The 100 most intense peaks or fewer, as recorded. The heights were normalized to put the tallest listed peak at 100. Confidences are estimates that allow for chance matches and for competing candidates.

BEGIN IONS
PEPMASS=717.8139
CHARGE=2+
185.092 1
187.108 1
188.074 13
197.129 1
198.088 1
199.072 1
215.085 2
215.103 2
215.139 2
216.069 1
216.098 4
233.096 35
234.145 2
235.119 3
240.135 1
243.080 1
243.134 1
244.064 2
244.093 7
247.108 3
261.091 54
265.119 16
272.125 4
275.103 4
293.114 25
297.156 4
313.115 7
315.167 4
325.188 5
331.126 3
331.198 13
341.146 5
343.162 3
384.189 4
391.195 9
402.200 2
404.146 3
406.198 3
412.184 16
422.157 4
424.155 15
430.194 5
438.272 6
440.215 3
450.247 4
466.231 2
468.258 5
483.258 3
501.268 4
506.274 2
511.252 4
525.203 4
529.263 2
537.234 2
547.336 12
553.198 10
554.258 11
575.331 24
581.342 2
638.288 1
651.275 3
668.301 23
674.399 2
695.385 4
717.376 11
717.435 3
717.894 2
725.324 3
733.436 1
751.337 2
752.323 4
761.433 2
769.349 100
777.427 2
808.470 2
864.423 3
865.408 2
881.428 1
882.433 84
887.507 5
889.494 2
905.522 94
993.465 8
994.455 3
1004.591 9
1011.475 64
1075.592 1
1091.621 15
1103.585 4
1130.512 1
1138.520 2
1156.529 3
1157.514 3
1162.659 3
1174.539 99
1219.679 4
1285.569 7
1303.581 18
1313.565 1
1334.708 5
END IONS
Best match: MEYEITNYSER (confident)
Mods: none
Molecular formula: C61H91N15O23S
Monoisotopic mass: 1433.6133 Da
Error: -0.0 ppm
Matched intensity: 63%
Backbone bonds with an ion: 8 of 10
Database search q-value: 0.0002
Measured neutral mass: 1433.613 Da
Order not shown by the fragments: S9-R11
Identified fragments: 769.349 [y6], 1174.539 [y9], 882.433 [y7], 1011.475 [y8], 261.091 [b2], 233.096 [a2], 293.114 [int(EY)], 668.301 [y5], 1303.581 [y10], 265.119 [int(EY-CO)], 424.155 [b3], 554.258 [y4], 553.198 [b4], 391.195 [y3], 993.465 [y8-H2O], 1285.569 [y10-H2O], 422.157 [int(EYE)], 525.203 [a4], 216.098 [int(TN)], 275.103 [int(EY-H2O)], 752.323 [y6-NH3], 1157.514 [y9-NH3], 651.275 [y5-NH3], 406.198 [int(YEI)], 994.455 [y8-NH3], 404.146 [int(EYE-H2O)], 1156.529 [y9-H2O], 864.423 [y7-H2O], 865.408 [y7-NH3], 751.337 [y6-H2O], 215.139 [int(IT)], 537.234 [y4-NH3], 198.088 [int(TN-H2O)], 243.080 [b2-H2O], 197.129 [int(IT-H2O)], 243.134 [int(EI)]

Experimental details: Sample from Saccharomyces cerevisiae. Conditions of this sample: material: affinity pull-down eluate. Protein digestion was performed with trypsin. Instrument used: Orbitrap Fusion Lumos. Fragments with a clear isotope pattern were recalculated as singly charged ions.